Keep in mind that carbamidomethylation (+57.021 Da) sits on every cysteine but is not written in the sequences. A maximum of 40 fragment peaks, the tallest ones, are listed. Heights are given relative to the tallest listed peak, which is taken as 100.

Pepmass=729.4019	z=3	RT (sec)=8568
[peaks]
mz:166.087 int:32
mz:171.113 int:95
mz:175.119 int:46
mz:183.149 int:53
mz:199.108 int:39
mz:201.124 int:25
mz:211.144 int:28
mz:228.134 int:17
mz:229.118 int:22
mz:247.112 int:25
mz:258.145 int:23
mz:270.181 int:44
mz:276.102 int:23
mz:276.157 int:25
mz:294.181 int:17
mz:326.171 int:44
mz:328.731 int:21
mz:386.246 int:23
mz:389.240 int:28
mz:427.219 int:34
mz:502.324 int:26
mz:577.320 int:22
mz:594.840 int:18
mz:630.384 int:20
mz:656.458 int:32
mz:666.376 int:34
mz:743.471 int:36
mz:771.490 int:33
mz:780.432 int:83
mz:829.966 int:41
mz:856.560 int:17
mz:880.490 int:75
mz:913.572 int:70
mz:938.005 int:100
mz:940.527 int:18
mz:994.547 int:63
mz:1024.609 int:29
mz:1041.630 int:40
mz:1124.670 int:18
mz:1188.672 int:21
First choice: TPLDTVVEFNIADDLLVRR
Probability: 99%
Modifications: none; Elemental formula: C97H160N26O31; Theoretical neutral mass: 2185.1743 Da; Intensity explained: 65%; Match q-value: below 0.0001; Protein: Adenylate kinase (let-754, P34346); Protein positions: 131-149; Residues whose order the peaks leave open: T1-P2, V7-E8, F9-D13, L15-R18
Interpreted peaks: 938.01 is y16(2+), 171.11 is a2, 780.43 is y13(2+), 880.49 is y15(2+), 994.55 is y17(2+), 183.15 is int(PL-CO), 175.12 is y1, 326.17 is int(PLD), 829.97 is y14(2+), 199.11 is b2, 427.22 is b4, 666.38 is y11(2+), 771.49 is y6, 656.46 is y5, 211.14 is int(PL), 201.12 is int(TV), 386.25 is y6(2+), 229.12 is int(LD), 328.73 is y5(2+), 940.53 is y8-NH3, 228.13 is int(NI), 294.18 is b3-H2O
Probable second peptide in the scan: GLVM(+15.99)QGLLQLLEK (2+, m/z 729.43): 270.18 is b3, 276.16 is y2, 389.24 is y3, 502.32 is y4, 630.38 is y5, 743.47 is y6, 913.57 is y8, 1041.63 is y9, 1188.67 is y10

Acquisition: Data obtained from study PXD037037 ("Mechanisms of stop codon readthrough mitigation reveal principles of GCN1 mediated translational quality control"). The study covers Caenorhabditis elegans and Homo sapiens. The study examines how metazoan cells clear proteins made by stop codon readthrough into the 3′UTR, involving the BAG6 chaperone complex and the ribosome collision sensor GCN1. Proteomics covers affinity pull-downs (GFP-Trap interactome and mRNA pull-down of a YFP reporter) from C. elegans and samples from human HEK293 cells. The protease used was trypsin. MS/MS on Q Exactive HF, fragmentation by HCD.